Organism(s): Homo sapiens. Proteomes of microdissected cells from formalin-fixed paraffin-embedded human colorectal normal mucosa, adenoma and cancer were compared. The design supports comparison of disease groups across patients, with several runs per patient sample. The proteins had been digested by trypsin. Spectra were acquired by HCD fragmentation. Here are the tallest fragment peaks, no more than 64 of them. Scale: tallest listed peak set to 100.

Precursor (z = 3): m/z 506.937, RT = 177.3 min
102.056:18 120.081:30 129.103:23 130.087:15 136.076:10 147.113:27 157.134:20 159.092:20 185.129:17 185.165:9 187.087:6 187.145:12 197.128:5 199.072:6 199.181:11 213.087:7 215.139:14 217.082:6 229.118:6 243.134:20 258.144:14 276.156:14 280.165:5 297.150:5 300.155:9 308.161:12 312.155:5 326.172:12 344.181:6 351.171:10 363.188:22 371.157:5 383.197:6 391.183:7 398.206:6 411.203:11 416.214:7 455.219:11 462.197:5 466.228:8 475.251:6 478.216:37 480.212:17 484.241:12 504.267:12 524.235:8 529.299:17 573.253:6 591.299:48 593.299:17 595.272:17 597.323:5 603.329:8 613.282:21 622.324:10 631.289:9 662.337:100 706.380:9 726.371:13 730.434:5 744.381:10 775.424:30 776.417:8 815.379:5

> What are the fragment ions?
102.056 -> a1+; 129.103 -> y1-H2O+; 130.087 -> y1-NH3+; 147.113 -> y1+; 157.134 -> int AL-CO; 185.129 -> int AL; 187.145 -> int TL-CO; 197.128 -> int TL-H2O; 199.072 -> int ES-H2O; 213.087 -> b2-H2O+; 215.139 -> int TL; 217.082 -> int ES; 229.118 -> int LD; 243.134 -> int LE; 258.144 -> y2-H2O+; 276.156 -> y2+; 300.155 -> int ALD; 326.172 -> b3-H2O+; 344.181 -> b3+; 363.188 -> y3+; 455.219 -> b4-H2O+; 478.216 -> y4+; 591.299 -> y5+; 613.282 -> b6-H2O+; 631.289 -> b6+; 662.337 -> y6+; 726.371 -> b7-H2O+; 744.381 -> b7+; 775.424 -> y7+

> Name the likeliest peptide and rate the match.
ETLESALIALDSEK, probability 99%

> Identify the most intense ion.
m/z 662.337 corresponds to y6+, i.e. the last 6 residues (ALDSEK), charge 1+.